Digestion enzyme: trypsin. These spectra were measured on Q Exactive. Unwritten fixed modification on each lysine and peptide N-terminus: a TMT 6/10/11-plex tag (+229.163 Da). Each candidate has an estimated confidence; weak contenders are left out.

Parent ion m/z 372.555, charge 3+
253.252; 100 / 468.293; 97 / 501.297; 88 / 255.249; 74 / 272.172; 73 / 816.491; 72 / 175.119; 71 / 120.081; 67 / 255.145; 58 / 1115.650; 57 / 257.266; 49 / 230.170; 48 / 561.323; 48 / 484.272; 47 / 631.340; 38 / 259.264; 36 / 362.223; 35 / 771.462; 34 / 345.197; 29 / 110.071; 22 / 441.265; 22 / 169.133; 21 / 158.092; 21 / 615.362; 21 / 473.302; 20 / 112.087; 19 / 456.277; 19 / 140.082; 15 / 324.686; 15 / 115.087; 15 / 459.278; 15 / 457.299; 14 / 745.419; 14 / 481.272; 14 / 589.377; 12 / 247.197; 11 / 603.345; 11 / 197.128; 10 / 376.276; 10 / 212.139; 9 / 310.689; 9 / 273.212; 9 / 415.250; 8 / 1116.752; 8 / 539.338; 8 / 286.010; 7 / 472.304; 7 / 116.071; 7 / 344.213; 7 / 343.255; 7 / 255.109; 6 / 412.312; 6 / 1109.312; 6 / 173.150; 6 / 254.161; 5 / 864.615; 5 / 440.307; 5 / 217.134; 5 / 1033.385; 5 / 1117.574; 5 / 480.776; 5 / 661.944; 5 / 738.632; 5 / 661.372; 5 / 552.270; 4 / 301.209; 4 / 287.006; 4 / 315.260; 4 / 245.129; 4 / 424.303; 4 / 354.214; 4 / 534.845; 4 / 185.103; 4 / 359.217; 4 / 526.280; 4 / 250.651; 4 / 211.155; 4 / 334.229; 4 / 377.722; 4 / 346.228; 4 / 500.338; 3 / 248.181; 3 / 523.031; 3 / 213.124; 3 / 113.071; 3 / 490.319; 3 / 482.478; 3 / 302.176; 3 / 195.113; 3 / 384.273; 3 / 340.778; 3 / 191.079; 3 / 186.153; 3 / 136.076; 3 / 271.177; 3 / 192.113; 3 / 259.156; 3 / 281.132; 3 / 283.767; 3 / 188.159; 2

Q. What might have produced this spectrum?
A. DRFPVPR, probability 99%

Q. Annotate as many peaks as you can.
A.
* 175.119 = y1
* 272.172 = y2
* 468.293 = y4
* 615.362 = y5
* 771.462 = y6
* 345.197 = b1
* 501.297 = b2
* 324.686 = b3^2+
* 745.419 = b4
* 158.092 = y1-NH3
* 254.161 = y2-H2O
* 255.145 = y2-NH3
* 354.214 = y3-NH3
* 377.722 = y6-NH3^2+
* 484.272 = b2-NH3
* 631.340 = b3-NH3
* 473.302 = a2
* 1115.650 = parent
* 169.133 = internal PV-CO
* 197.128 = internal PV
* 217.134 = internal FP-CO
* 245.129 = internal FP
* 112.087 = Imm-R-NH3
* 120.081 = Imm-F
* 230.170 = whole tag

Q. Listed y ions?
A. y1, y2, y4, y5 and y6.

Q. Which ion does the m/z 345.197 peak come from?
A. The peak at m/z 345.197 comes from b1, that is, the first residue (D), charge 1+.

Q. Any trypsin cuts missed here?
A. Missed sites: 1, after R2.